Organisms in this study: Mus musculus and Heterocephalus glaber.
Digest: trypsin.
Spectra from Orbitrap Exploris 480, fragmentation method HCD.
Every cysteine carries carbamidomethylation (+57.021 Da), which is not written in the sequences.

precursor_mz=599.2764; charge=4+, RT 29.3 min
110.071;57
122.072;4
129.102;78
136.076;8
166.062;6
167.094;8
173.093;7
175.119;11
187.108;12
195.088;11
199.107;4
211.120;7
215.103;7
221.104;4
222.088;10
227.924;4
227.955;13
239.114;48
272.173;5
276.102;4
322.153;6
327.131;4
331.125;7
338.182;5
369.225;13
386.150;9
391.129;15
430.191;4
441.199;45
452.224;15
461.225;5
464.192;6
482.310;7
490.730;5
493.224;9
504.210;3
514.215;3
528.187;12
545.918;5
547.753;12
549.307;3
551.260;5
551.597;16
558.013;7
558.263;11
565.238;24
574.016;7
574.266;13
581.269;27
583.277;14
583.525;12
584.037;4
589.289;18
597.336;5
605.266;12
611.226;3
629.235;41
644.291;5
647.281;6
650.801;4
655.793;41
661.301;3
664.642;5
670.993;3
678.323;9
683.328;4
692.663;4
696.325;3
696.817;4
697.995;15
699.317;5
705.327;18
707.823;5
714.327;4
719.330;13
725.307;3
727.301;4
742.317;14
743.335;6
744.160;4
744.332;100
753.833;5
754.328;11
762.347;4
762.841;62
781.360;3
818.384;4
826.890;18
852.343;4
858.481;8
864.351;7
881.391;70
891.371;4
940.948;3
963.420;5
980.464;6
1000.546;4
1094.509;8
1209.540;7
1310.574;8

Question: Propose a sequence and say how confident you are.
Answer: THM[+15.9949]QDLKDVTN[+0.9840]NVHYENYR
Match probability: 0.98
Other possibilities: none close

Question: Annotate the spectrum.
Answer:
ion	m/z
immonium H	110.07
immonium Y	136.08
y(1)	175.12
int DV-CO	187.11
a(2)	211.12
int DV	215.10
b(2)-H2O	221.10
b(2)	239.11
int M[+15.9949]Q	276.10
b(3)-CH4SO	322.15
int TN[+0.9840]N	331.13
y(2)	338.18
b(3)	386.15
int M[+15.9949]QD	391.13
int VTN[+0.9840]N	430.19
y(6)^2+	441.20
y(3)	452.22
y(7)^2+	490.73
b(8)^2+	493.22
int M[+15.9949]QDL	504.21
b(4)	514.22
int HM[+15.9949]QD	528.19
y(8)^2+	547.75
y(13)^3+	551.60
b(5)-CH4SO	565.24
y(18)^4+	574.02
y(18)^4+ iso1	574.27
y(4)	581.27
parent-CH4SO^4+	583.28
parent-CH4SO^4+ iso1	583.53
y(14)^3+	589.29
y(9)^2+	605.27
b(5)-H2O	611.23
b(5)	629.24
y(10)-NH3^2+	647.28
b(11)^2+	650.80
y(10)^2+	655.79
b(6)-CH4SO	678.32
y(11)-H2O^2+	696.33
y(11)-NH3^2+	696.82
b(12)-NH3^2+	699.32
y(11)^2+	705.33
b(12)^2+	707.82
a(6)	714.33
y(17)^3+	719.33
b(6)-NH3	725.31
y(5)-NH3	727.30
b(6)	742.32
y(5)	744.33
y(12)-H2O^2+	753.83
y(12)-NH3^2+	754.33
y(12)^2+	762.84
y(13)-NH3^2+	818.38
y(13)^2+	826.89
y(6)-NH3	864.35
y(6)	881.39
y(15)^2+	940.95
y(7)-NH3	963.42
y(7)	980.46
y(8)	1094.51
y(9)	1209.54
y(10)	1310.57